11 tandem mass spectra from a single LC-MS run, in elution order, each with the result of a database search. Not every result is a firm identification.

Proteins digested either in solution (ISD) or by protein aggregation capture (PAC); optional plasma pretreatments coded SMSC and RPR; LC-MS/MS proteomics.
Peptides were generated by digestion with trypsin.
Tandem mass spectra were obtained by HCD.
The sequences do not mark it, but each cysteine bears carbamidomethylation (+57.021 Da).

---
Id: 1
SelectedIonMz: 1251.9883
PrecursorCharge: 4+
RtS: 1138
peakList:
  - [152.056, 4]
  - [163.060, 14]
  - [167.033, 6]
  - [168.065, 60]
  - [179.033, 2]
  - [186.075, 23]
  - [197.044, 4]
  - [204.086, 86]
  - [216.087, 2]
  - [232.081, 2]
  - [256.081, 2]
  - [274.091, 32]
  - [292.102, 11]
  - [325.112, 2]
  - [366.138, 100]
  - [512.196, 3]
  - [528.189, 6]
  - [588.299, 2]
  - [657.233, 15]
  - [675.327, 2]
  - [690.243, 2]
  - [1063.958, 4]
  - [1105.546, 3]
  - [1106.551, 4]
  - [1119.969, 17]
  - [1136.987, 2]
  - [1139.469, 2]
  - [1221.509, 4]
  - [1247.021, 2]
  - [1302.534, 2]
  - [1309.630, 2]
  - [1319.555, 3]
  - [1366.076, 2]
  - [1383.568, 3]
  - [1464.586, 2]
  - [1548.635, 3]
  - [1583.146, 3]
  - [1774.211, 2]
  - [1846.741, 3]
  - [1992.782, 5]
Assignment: unknown
Neutral mass: 5003.924 Da

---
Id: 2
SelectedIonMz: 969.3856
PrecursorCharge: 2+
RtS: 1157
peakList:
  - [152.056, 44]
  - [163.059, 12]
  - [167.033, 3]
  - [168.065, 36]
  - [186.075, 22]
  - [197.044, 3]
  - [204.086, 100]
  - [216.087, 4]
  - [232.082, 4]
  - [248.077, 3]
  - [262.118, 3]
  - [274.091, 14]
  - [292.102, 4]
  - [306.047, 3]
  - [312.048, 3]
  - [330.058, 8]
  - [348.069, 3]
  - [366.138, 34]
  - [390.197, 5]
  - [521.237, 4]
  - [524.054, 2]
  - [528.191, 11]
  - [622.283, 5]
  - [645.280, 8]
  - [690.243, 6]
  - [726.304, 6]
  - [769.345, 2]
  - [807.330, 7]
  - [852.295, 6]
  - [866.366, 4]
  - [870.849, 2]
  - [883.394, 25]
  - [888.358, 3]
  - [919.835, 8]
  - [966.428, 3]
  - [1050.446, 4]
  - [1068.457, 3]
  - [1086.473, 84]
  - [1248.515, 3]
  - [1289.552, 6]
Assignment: NFTMNEK, glycosylated (about 1054 Da of glycan, composition uncertain)
Assignment confidence: 0.90
Neutral mass: 1936.757 Da
Ions assigned:
m/z 204.086: HexNAc
m/z 1086.473: Y1
m/z 168.065: HexNAc-2H2O
m/z 366.138: HexHexNAc
m/z 883.394: Y0
m/z 186.075: HexNAc-H2O
m/z 528.191: Hex2HexNAc
m/z 645.280: Y2^2
m/z 807.330: Y4^2
m/z 726.304: Y3^2
m/z 1289.552: Y2
m/z 390.197: y3
m/z 622.283: y5
m/z 521.237: y4
m/z 888.358: Y5^2
m/z 262.118: b2
m/z 769.345: y6

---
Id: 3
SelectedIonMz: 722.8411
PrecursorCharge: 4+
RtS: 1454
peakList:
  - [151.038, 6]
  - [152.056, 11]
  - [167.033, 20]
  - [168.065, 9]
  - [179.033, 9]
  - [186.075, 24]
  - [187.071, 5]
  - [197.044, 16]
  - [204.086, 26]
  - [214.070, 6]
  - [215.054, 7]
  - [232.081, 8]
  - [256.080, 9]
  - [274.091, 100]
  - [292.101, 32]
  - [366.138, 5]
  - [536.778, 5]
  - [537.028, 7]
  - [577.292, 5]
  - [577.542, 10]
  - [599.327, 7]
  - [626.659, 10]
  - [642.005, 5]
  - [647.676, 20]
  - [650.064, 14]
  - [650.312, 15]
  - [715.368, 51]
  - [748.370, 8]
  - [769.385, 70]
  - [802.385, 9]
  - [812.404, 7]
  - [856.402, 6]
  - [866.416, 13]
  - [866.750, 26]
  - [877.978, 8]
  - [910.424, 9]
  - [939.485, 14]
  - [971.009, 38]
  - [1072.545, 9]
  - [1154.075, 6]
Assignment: unknown
Neutral mass: 2887.335 Da

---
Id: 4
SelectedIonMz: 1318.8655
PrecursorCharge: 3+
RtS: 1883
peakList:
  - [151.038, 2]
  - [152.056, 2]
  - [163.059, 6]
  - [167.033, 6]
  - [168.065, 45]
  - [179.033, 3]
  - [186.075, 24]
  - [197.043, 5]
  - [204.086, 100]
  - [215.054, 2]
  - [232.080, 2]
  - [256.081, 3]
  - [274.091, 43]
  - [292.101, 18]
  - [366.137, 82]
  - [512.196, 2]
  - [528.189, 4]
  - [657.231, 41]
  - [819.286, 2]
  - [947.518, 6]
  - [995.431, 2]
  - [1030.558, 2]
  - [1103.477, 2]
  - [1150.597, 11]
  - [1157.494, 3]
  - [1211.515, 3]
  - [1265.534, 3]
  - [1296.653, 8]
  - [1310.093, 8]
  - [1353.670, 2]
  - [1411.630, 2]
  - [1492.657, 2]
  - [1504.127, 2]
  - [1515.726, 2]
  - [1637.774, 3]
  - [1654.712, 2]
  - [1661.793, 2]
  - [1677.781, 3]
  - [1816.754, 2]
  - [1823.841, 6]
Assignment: no peptide assigned
Neutral mass: 3953.575 Da

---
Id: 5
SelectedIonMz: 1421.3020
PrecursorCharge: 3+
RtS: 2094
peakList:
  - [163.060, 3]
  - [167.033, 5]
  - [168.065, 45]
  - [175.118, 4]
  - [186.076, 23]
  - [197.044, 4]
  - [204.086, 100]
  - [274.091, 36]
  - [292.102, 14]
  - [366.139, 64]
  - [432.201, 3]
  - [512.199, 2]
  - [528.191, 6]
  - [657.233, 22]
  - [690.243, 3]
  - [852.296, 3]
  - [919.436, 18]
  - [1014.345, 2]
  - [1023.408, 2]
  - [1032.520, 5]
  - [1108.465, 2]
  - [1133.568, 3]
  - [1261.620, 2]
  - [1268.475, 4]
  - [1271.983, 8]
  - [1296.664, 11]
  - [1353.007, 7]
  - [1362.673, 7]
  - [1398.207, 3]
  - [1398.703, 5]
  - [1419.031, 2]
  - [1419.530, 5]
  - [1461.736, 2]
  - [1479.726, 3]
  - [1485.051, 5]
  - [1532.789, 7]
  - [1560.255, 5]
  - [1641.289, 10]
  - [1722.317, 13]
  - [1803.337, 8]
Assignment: VNLTTNTIAVTQTLPNAAYNNR carrying about 1873 Da of N-glycan of unsettled composition
Assignment confidence: 0.90
Neutral mass: 4260.884 Da
Ions assigned:
m/z 204.086: HexNAc
m/z 366.139: HexHexNAc
m/z 168.065: HexNAc-2H2O
m/z 274.091: NeuAc-H2O
m/z 186.076: HexNAc-H2O
m/z 657.233: HexHexNAcNeuAc
m/z 919.436: y8
m/z 292.102: NeuAc
m/z 1296.664: Y1^2
m/z 1641.289: Y5^2
m/z 1362.673: y12
m/z 1532.789: y14
m/z 528.191: Hex2HexNAc
m/z 1032.520: y9
m/z 1560.255: Y4^2
m/z 1398.703: Y2^2 M+1
m/z 175.118: y1
m/z 1133.568: y10
m/z 1398.207: Y2^2
m/z 1261.620: y11
m/z 1461.736: y13

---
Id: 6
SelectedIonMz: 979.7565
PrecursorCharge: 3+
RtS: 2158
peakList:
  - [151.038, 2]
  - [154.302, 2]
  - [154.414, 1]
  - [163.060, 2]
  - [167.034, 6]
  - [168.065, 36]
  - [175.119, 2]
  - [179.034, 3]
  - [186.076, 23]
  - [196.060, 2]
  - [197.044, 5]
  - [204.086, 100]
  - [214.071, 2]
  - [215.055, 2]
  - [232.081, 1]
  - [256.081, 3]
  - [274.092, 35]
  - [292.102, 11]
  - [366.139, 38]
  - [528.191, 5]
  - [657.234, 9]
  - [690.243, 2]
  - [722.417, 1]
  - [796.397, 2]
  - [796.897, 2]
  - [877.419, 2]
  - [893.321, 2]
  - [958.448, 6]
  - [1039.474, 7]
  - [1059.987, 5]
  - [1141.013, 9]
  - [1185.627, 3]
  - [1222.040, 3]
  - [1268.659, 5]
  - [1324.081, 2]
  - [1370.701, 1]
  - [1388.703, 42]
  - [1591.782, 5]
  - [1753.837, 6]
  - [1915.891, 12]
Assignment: SYN(HexNAc4Hex4NeuAc1)VTSVLFR
Assignment confidence: 0.90
Theoretical neutral mass: 2936.2432 Da
Mass error: +1.5 ppm
Matched intensity: 85%
Backbone bonds with an ion: 2 of 9
Neutral mass: 2936.248 Da
Ions assigned:
m/z 204.086: HexNAc
m/z 1388.703: Y1
m/z 366.139: HexHexNAc
m/z 168.065: HexNAc-2H2O
m/z 274.092: NeuAc-H2O
m/z 186.076: HexNAc-H2O
m/z 1915.891: Y4
m/z 292.102: NeuAc
m/z 657.234: HexHexNAcNeuAc
m/z 1039.474: Y5^2
m/z 958.448: Y4^2
m/z 1753.837: Y3
m/z 1591.782: Y2
m/z 528.191: Hex2HexNAc
m/z 1185.627: Y0
m/z 877.419: Y3^2
m/z 175.119: y1
m/z 796.897: Y2^2 M+1
m/z 796.397: Y2^2
m/z 722.417: y6

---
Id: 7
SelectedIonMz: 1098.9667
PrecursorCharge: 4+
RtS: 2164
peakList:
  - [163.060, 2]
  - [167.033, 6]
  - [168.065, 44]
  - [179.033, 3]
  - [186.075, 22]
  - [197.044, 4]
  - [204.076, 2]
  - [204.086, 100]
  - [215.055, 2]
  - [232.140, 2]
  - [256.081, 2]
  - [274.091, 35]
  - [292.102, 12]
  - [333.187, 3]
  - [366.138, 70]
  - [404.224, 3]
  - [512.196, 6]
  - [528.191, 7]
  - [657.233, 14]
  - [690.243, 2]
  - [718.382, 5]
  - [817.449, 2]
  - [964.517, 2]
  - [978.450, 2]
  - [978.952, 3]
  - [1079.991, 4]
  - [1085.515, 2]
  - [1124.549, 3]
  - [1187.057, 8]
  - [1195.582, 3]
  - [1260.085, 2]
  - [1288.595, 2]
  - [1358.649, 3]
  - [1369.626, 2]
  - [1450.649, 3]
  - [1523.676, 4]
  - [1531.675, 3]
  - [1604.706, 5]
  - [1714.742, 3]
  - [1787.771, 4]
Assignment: ITPNNN(HexNAc4Hex6Fuc1NeuAc1)GTYACFVSNLATGR at M+1
Assignment confidence: 0.90
Theoretical neutral mass: 4390.8151 Da
Matched intensity: 90%
Backbone bonds with an ion: 10 of 19
Neutral mass: 4391.838 Da (M+1 peak)
Ions assigned:
m/z 204.086: HexNAc
m/z 366.138: HexHexNAc
m/z 168.065: HexNAc-2H2O
m/z 274.091: NeuAc-H2O
m/z 186.075: HexNAc-H2O
m/z 657.233: HexHexNAcNeuAc
m/z 292.102: NeuAc
m/z 1187.057: Y1^2
m/z 528.191: Hex2HexNAc
m/z 512.196: HexHexNAcFuc
m/z 718.382: y7
m/z 978.952: y18^2 M+1
m/z 1124.549: y10
m/z 333.187: y3
m/z 404.224: y4
m/z 1531.675: Y5^2
m/z 1450.649: Y4^2
m/z 1195.582: y11
m/z 1358.649: y12
m/z 1260.085: Y1+Fuc^2
m/z 1085.515: Y0^2
m/z 964.517: y9
m/z 232.140: y2
m/z 1288.595: Y2^2
m/z 817.449: y8
m/z 978.450: y18^2
m/z 1369.626: Y3^2

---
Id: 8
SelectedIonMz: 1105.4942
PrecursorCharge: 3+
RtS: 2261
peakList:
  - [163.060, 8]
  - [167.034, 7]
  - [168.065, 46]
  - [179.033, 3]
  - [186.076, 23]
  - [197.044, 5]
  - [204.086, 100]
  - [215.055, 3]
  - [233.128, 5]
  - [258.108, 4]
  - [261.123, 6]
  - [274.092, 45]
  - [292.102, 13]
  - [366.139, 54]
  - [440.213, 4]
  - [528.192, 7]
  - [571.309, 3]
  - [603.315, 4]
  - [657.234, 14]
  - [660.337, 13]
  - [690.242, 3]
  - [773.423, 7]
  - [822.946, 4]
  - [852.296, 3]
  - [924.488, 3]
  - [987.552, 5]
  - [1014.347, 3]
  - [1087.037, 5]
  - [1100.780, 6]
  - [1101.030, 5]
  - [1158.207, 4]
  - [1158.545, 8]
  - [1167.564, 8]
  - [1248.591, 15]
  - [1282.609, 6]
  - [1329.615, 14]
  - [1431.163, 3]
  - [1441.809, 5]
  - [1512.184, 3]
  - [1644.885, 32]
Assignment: LNN(HexNAc3Hex6NeuAc1)ITIIGPLDMK
Assignment confidence: 0.90
Theoretical neutral mass: 3313.4515 Da
Mass error: +2.8 ppm
Matched intensity: 76%
Backbone bonds with an ion: 4 of 12
Neutral mass: 3313.461 Da
Ions assigned:
m/z 204.086: HexNAc
m/z 366.139: HexHexNAc
m/z 168.065: HexNAc-2H2O
m/z 274.092: NeuAc-H2O
m/z 1644.885: Y1
m/z 186.076: HexNAc-H2O
m/z 657.234: HexHexNAcNeuAc
m/z 660.337: y6
m/z 292.102: NeuAc
m/z 1167.564: Y5^2
m/z 528.192: Hex2HexNAc
m/z 773.423: y7
m/z 261.123: y2-NH3
m/z 987.552: y9
m/z 1441.809: Y0
m/z 822.946: Y1^2
m/z 603.315: y5
m/z 924.488: Y2^2

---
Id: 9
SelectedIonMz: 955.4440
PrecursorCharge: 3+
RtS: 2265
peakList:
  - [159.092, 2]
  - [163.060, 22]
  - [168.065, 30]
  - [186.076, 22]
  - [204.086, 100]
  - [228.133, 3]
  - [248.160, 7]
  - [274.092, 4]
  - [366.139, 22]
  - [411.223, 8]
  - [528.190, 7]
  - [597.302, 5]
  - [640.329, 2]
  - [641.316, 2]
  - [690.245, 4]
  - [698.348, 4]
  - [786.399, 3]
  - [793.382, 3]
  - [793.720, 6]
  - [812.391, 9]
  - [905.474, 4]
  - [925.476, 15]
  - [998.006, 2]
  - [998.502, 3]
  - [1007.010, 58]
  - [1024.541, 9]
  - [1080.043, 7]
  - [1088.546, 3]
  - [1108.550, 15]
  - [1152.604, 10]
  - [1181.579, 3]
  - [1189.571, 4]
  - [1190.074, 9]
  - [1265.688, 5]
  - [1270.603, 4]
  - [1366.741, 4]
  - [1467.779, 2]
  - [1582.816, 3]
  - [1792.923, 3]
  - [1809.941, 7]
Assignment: LNDTTLQVLNTWYTK carrying about 1054 Da of N-glycan of unsettled composition
Assignment confidence: 0.90
Neutral mass: 2863.310 Da
Ions assigned:
m/z 204.086: HexNAc
m/z 1007.010: Y1^2
m/z 168.065: HexNAc-2H2O
m/z 366.139: HexHexNAc
m/z 186.076: HexNAc-H2O
m/z 1108.550: Y2^2
m/z 925.476: y7
m/z 1152.604: y9
m/z 1190.074: Y3^2 M+1
m/z 1024.541: y8
m/z 812.391: y6
m/z 411.223: y3
m/z 248.160: y2
m/z 528.190: Hex2HexNAc
m/z 1809.941: Y0
m/z 793.720: Y3^3 M+1
m/z 597.302: y4
m/z 1265.688: y10
m/z 905.474: Y0^2
m/z 1189.571: Y3^2
m/z 698.348: y5
m/z 1366.741: y11
m/z 1270.603: Y4^2
m/z 793.382: Y3^3
m/z 228.133: b2
m/z 1582.816: y13
m/z 786.399: b7
m/z 159.092: imm. W
m/z 640.329: b6-H2O
m/z 1467.779: y12
m/z 641.316: b6-NH3

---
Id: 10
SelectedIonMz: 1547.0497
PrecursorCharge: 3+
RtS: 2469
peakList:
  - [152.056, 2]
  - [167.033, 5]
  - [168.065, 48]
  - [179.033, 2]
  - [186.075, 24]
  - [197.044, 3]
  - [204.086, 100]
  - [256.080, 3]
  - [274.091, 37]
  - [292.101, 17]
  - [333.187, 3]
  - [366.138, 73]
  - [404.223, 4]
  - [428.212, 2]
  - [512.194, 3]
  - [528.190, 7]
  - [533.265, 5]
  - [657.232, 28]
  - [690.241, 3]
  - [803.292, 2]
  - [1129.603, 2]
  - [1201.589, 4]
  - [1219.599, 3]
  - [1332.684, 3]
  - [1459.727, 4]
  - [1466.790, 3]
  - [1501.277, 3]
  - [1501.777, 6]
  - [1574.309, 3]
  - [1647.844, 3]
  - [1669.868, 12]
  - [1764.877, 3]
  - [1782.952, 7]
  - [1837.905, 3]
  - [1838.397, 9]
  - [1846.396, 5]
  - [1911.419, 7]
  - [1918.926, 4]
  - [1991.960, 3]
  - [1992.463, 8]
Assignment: EANLTSSVTILPLPLQNATVEAGTR plus an N-glycan near 2044 Da; its composition is open
Assignment confidence: 0.90
Neutral mass: 4638.127 Da
Ions assigned:
m/z 204.086: HexNAc
m/z 366.138: HexHexNAc
m/z 168.065: HexNAc-2H2O
m/z 274.091: NeuAc-H2O
m/z 657.232: HexHexNAcNeuAc
m/z 186.075: HexNAc-H2O
m/z 292.101: NeuAc
m/z 528.190: Hex2HexNAc
m/z 1501.777: Y2^2 M+1
m/z 533.265: y5
m/z 404.223: y4
m/z 512.194: HexHexNAcFuc
m/z 1574.309: Y2+Fuc^2
m/z 1501.277: Y2^2
m/z 1466.790: y14
m/z 333.187: y3
m/z 1129.603: b11
m/z 428.212: b4

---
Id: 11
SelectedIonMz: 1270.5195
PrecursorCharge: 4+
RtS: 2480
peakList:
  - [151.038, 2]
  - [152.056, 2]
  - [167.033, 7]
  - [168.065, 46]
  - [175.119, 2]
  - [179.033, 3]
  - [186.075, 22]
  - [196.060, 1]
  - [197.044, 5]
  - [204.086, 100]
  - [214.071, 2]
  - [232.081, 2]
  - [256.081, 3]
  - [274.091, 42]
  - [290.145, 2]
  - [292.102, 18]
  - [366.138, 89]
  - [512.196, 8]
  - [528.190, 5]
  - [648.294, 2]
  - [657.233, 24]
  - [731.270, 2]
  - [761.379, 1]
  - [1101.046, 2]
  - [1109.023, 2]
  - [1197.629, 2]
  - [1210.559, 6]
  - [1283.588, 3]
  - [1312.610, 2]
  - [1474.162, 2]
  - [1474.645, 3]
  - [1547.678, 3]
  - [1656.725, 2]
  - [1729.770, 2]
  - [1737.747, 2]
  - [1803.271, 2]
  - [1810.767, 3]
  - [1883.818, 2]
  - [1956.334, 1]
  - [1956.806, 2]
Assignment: no confident match
Neutral mass: 5078.049 Da